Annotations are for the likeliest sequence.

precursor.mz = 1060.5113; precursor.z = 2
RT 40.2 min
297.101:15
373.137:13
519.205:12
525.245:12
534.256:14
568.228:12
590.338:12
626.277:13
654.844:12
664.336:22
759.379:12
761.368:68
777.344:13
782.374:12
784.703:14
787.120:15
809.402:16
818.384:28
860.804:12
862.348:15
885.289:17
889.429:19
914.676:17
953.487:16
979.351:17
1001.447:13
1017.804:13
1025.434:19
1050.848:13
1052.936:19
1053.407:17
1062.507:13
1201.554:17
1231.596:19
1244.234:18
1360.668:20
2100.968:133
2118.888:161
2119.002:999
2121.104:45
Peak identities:
mz,ion
664.336,y6
1231.596,y13
761.368,b8
818.384,b9
889.429,b10
1201.554,b14
Sequence: LTSSDTGVGAPASGPASAGPYTR
Confidence in the match: about even

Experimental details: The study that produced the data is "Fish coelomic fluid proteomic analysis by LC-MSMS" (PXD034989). For digestion, trypsin was used. Tandem mass spectra were obtained on timsTOF Pro.